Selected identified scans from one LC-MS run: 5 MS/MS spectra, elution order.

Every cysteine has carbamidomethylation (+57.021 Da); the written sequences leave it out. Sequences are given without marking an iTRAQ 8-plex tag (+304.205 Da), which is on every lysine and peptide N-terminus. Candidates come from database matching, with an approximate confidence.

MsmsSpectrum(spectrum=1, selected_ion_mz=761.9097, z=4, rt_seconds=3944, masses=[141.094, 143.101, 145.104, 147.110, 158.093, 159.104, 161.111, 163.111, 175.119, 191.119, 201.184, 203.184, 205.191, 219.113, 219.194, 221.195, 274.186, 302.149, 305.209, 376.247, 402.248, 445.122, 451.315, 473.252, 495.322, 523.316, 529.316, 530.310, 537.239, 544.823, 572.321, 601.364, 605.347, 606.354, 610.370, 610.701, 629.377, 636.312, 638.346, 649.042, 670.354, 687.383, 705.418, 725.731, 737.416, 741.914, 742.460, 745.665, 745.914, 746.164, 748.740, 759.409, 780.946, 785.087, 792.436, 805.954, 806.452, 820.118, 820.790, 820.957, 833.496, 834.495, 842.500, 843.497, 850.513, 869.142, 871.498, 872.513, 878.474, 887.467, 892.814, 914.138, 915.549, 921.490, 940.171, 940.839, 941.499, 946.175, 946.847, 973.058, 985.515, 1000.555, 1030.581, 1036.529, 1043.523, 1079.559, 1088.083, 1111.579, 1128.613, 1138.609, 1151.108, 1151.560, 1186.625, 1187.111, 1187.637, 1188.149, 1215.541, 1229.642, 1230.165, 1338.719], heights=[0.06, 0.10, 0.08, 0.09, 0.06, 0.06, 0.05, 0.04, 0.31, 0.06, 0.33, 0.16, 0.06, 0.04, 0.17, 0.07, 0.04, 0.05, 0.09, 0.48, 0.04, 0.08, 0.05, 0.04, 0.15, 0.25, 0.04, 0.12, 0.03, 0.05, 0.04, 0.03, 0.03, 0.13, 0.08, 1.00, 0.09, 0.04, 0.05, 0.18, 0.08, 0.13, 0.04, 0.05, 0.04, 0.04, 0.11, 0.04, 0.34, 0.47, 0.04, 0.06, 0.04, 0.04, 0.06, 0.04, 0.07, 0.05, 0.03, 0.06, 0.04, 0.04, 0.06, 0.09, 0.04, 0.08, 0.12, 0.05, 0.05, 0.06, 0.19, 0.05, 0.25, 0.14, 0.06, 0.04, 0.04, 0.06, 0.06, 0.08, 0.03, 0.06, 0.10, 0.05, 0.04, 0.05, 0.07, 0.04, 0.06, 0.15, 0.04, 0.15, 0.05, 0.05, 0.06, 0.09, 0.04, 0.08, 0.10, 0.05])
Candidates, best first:
#1 AFM[+15.9949]VTDDDIRKQEELVQQVR, probability 99%
Mods: oxidation on M3
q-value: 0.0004
Stretches of unproven order: I9-R10
What each peak is:
158.093 y1-NH3
175.119 y1
274.186 y2
305.209 cleaved tag
376.247 b1
402.248 y3
495.322 a2
523.316 b2
530.310 y4
606.354 b3-CH4SO
610.701 y12+++
629.377 y5
649.042 y13+++
670.354 b3
687.383 y14+++
705.418 b4-CH4SO
725.731 y15+++
742.460 y6
745.914 prec-CH4SO++++
746.164 prec-CH4SO++++ iso1
759.409 y16+++
780.946 y10++
792.436 y17+++
871.498 y7
872.513 y7 iso1
915.549 y12++
921.490 b6-CH4SO
973.058 y13++
985.515 b6
1000.555 y8
1030.581 y14++
1036.529 b7-CH4SO
1079.559 y15-NH3++
1088.083 y15++
1111.579 y9-NH3
1128.613 y9
1138.609 y16++
1151.560 b8-CH4SO
1188.149 y17++
1215.541 b8

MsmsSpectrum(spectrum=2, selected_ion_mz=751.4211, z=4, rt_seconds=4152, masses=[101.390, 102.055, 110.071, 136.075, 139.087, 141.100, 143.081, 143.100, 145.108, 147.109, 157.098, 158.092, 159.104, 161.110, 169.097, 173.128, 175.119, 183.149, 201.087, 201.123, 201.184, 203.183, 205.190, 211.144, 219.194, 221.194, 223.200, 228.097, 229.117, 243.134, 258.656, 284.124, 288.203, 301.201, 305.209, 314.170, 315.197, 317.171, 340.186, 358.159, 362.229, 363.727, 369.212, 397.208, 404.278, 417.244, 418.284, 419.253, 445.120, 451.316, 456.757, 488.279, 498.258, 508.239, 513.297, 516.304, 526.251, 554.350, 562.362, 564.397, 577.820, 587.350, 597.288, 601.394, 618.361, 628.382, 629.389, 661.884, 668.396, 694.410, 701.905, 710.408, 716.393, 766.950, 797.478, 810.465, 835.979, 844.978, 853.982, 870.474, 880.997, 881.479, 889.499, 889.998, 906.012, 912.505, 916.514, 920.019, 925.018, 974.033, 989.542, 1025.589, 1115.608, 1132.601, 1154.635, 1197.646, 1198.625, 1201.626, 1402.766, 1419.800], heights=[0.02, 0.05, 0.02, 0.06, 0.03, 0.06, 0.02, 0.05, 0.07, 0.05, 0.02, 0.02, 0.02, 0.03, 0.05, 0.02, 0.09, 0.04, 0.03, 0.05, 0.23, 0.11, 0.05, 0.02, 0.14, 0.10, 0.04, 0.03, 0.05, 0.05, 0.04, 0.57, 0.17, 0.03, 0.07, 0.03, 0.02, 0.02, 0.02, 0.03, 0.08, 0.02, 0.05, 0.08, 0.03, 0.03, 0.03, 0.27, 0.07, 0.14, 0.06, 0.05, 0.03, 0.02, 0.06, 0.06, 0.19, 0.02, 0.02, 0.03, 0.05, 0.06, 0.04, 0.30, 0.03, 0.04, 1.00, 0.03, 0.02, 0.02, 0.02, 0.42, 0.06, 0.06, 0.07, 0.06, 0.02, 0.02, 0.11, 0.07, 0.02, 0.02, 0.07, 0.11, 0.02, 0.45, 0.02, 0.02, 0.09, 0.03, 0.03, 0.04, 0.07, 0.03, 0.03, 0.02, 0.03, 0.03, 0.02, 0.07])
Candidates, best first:
#1 GGPIPADLEAASSLPSSKEVAELR, probability 99%
Mods: only the fixed ones
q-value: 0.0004
From protein: Mitotic arrest deficient 1 like 1 (Mad1l1, A0A8I6A596)
Stretches of unproven order: P5-A6, S17-K18
What each peak is:
102.055 Imm-E
141.100 internal PA-CO
143.081 internal AA
158.092 y1-NH3
169.097 internal PA
173.128 internal SL-CO
175.119 y1
183.149 internal PI-CO
201.087 internal EA
201.123 internal SL
211.144 internal PI
229.117 internal DL
243.134 internal LE
284.124 internal PAD
288.203 y2
305.209 cleaved tag
314.170 internal LEA
358.159 internal DLE
362.229 b1
397.208 internal IPAD
417.244 y3
419.253 b2
488.279 y4
516.304 b3
526.251 internal PADLE
587.350 y5
597.288 internal PADLEA
601.394 a4
618.361 y8++
629.389 b4
661.884 y9++
710.408 y10++
716.393 y6
766.950 y11++
797.478 b6
810.465 y12++
844.978 y13-H2O++
853.982 y13++
880.997 y14-NH3++
889.499 y14++
889.998 y14++ iso1
912.505 b7
916.514 y15-NH3++
925.018 y15++
989.542 y16++
1025.589 b8
1154.635 b9
1402.766 y10-NH3
1419.800 y10

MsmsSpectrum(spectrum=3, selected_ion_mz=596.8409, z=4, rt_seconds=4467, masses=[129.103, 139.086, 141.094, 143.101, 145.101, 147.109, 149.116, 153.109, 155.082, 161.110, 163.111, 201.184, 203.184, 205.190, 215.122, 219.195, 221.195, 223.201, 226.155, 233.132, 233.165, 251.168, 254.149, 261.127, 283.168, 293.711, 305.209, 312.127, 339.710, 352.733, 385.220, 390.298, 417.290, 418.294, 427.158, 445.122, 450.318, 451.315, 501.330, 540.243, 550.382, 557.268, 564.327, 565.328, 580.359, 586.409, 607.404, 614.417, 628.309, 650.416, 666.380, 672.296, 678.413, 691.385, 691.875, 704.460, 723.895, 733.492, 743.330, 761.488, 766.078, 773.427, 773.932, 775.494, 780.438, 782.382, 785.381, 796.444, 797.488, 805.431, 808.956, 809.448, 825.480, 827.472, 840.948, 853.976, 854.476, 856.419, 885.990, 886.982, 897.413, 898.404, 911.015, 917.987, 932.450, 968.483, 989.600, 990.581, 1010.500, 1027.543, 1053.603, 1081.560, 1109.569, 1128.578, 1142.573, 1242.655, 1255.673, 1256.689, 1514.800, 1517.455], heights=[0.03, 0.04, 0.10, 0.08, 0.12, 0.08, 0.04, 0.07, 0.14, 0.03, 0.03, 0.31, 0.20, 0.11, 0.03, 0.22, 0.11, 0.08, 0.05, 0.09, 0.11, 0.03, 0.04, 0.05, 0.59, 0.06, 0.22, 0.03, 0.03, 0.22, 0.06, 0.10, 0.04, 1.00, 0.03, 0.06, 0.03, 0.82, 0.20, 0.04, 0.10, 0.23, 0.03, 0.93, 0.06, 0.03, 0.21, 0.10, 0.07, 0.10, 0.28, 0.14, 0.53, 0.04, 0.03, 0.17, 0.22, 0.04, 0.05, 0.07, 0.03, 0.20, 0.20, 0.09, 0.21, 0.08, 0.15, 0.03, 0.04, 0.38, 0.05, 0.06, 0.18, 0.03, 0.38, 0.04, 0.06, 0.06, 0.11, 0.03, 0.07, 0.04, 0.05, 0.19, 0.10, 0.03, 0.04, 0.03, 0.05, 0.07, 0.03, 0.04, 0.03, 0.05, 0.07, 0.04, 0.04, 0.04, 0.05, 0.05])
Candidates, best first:
#1 IM[+15.9949]LFIDGDRIDAPGVK, probability 99%
Mods: oxidation on M2
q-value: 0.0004
From protein: Xaa-Pro aminopeptidase 1 (Xpnpep1, O54975)
Stretches of unproven order: G7-D8, I10-D11
What each peak is:
155.082 internal PG
233.132 internal M[+15.9949]L-CO
254.149 internal PGV
261.127 internal M[+15.9949]L
305.209 cleaved tag
352.733 y4++
385.220 internal DRI
390.298 a1
418.294 b1
451.315 y1
501.330 b2-CH4SO
550.382 y2
565.328 b2
580.359 y8++
607.404 y3
614.417 b3-CH4SO
650.416 a3
666.380 y10++
678.413 b3
691.385 b9++
691.875 b9++ iso1
704.460 y4
723.895 y11++
761.488 b4-CH4SO
775.494 y5
780.438 y12++
797.488 a4
805.431 b11++
825.480 b4
840.948 b12++
853.976 y13++
854.476 y13++ iso1
917.987 b14++
989.600 b6-CH4SO
1053.603 b6

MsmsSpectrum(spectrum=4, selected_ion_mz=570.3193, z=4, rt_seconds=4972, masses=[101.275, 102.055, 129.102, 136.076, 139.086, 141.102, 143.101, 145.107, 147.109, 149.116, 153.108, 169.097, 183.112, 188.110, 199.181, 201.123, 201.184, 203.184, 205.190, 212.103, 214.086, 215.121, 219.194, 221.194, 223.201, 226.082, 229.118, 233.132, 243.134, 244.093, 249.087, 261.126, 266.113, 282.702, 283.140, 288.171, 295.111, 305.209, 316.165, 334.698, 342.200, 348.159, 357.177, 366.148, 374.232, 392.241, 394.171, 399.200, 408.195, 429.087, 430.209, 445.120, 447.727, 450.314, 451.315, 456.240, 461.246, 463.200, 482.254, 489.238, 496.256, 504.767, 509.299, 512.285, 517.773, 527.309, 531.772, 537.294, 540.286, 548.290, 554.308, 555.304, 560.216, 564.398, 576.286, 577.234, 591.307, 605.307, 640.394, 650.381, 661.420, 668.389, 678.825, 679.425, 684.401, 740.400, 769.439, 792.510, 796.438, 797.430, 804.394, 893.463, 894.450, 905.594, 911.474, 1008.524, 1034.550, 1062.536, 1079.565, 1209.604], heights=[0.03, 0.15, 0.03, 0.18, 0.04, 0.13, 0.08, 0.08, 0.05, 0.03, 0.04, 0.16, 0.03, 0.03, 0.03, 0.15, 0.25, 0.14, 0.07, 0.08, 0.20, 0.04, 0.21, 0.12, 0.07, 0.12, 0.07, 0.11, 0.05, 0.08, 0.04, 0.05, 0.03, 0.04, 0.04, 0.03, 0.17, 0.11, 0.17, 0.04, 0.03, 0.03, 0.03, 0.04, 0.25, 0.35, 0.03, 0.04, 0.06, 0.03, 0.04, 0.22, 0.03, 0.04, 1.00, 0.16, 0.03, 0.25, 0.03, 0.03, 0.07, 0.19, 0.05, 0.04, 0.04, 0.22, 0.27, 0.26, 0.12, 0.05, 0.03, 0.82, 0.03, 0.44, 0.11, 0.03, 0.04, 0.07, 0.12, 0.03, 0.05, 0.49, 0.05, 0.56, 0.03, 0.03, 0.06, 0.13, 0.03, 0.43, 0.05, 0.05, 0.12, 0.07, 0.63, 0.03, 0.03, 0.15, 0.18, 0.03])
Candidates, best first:
#1 SYLENPAFM[+15.9949]LLDLK, probability 99%
Mods: oxidation on M9
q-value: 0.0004
From protein: Dihydrolipoamide acetyltransferase component of pyruvate dehydrogenase complex (Dbt, F7EMY8)
Stretches of unproven order: F8-M9
What each peak is:
102.055 Imm-E
136.076 Imm-Y
141.102 internal PA-CO
169.097 internal PA
201.123 internal LD-CO
212.103 internal NP
226.082 internal EN-H2O
229.118 internal LD
233.132 internal M[+15.9949]L-CO
243.134 internal LE
244.093 internal EN
261.126 internal M[+15.9949]L
282.702 y2++
283.140 internal NPA
295.111 internal FM[+15.9949]
305.209 cleaved tag
316.165 internal PAF
342.200 internal LLD
357.177 internal LEN
366.148 internal AFM[+15.9949]
392.241 b1
408.195 internal FM[+15.9949]L
430.209 internal NPAF
451.315 y1
463.200 internal PAFM[+15.9949]
489.238 internal M[+15.9949]LLD
527.309 a2
537.294 b2-H2O
555.304 b2
564.398 y2
576.286 internal PAFM[+15.9949]L
640.394 a3
650.381 b3-H2O
661.420 y3-H2O
668.389 b3
679.425 y3
684.401 y9++
769.439 a4
792.510 y4
797.430 b4
893.463 b5-H2O
894.450 b5-NH3
905.594 y5
911.474 b5
1008.524 b6
1062.536 b7-NH3
1079.565 b7
1209.604 b8-NH3

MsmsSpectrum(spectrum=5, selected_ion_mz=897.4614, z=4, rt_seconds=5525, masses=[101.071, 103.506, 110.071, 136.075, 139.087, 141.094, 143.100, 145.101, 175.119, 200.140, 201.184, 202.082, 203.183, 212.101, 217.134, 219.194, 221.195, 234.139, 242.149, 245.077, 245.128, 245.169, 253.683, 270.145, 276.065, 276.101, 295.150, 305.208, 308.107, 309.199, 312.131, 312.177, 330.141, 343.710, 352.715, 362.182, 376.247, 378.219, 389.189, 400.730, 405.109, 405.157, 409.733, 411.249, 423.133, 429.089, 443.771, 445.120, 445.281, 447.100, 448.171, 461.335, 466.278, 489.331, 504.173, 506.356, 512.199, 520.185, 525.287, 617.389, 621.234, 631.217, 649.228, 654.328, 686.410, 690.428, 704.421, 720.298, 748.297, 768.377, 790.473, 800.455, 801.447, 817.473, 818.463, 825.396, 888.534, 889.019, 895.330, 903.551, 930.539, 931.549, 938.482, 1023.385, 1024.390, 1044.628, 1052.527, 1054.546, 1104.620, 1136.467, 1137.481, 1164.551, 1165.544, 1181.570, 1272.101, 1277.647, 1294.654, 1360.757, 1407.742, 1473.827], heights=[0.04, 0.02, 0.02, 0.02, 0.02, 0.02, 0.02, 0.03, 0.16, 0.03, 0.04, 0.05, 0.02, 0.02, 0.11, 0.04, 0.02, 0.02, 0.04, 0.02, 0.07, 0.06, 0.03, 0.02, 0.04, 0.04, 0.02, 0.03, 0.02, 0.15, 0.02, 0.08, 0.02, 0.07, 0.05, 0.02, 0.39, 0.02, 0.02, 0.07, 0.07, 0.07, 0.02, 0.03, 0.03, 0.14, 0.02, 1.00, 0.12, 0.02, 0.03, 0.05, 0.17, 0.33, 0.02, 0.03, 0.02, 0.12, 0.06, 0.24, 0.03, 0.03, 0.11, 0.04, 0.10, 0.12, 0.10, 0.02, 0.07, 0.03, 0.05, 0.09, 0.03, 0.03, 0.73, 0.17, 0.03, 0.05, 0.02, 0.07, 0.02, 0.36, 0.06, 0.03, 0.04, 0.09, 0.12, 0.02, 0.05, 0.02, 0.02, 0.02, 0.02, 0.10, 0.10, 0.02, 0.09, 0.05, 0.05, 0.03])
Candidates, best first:
#1 ALQSNILPFCDEVM[+15.9949]QLLLENLGNENVHR, probability 99%
Mods: oxidation on M14
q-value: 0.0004
From protein: Importin subunit beta-1 (Kpnb1, P52296)
Stretches of unproven order: P8-L16
What each peak is:
101.071 Imm-Q
110.071 Imm-H
175.119 y1
202.082 internal SN
217.134 internal PF-CO
242.149 internal LQ
245.077 internal DE
245.128 internal PF
276.065 internal CD
276.101 internal M[+15.9949]Q
295.150 y2-NH3
305.208 cleaved tag
308.107 internal FC
312.131 internal QSN-H2O
312.177 y2
330.141 internal QSN
376.247 b1
389.189 internal M[+15.9949]QL
405.109 internal CDE
405.157 internal PFC
411.249 y3
423.133 internal FCD
461.335 a2
489.331 b2
504.173 internal CDEV
520.185 internal PFCD
525.287 y4
617.389 b3
649.228 internal PFCDE
654.328 y5
686.410 b4-H2O
704.421 b4
748.297 internal PFCDEV
768.377 y6
790.473 a5
800.455 b5-H2O
801.447 b5-NH3
818.463 b5
825.396 y7
903.551 a6
931.549 b6
938.482 y8
1044.628 b7
1052.527 y9
1164.551 y10-NH3
1165.544 y10-NH3 iso1
1181.570 y10
1272.101 y21++
1277.647 y11-NH3
1294.654 y11
1407.742 y12

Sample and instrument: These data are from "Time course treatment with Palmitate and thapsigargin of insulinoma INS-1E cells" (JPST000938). The material is from Rattus rattus. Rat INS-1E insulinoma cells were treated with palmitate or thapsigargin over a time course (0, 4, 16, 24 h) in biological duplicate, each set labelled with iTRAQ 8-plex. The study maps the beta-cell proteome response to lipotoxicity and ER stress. Experimental condition: material: INS-1E insulinoma cells; strain: INS-1E. Peptides were generated by digestion with trypsin. Which instrument and fragmentation? LTQ Orbitrap Velos and HCD.